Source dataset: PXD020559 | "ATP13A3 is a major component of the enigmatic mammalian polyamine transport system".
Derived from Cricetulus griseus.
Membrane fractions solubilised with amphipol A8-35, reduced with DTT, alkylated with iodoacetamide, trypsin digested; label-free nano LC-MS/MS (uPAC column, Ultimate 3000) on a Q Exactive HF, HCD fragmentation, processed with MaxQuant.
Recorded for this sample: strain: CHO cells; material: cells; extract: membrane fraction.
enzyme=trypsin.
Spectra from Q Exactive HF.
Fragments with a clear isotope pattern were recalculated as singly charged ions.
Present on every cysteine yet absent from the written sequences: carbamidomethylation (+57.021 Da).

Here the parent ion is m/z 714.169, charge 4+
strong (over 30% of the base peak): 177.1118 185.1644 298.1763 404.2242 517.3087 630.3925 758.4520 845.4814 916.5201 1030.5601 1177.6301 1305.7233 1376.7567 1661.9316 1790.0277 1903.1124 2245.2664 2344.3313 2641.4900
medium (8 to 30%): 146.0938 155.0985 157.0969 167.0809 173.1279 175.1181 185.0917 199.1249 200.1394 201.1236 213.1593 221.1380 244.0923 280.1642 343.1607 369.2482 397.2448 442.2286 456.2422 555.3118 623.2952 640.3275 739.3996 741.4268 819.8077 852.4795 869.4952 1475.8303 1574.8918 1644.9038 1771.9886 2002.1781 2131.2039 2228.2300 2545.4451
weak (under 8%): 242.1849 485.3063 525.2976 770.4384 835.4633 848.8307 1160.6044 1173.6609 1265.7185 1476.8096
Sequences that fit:
1. VLPSIVNEVLKSVVAKFNASQLITQR (0.99)
Modified residues: none
Chemical formula: C129H221N35O37
Explained intensity: 86%
Measured neutral mass: 2852.647 Da
Peak annotations:
internal PS-CO	157.0969
internal PS-H2O	167.0809
internal SI-CO	173.1279
y1	175.1181
internal PS	185.0917
a2	185.1644
internal AK	200.1394
internal SI	201.1236
b2	213.1593
internal LK	242.1849
internal NE	244.0923
internal LPS-H2O	280.1642
internal LPS	298.1763
internal VNE	343.1607
a4	369.2482
b4	397.2448
y3	404.2242
internal VNEV	442.2286
internal IVNE	456.2422
y4	517.3087
y5	630.3925
internal PSIVNE	640.3275
y6-NH3	741.4268
y6	758.4520
y22 3+	819.8077
b8-NH3	835.4633
y7	845.4814
b8	852.4795
y8	916.5201
y9	1030.5601
y10-NH3	1160.6044
y10	1177.6301
y11	1305.7233
y12	1376.7567
y13	1475.8303
y14	1574.8918
y15-NH3	1644.9038
y15	1661.9316
y16	1790.0277
y17	1903.1124
y18	2002.1781
y19	2131.2039
y20-NH3	2228.2300
y20	2245.2664
y21	2344.3313
y24	2641.4900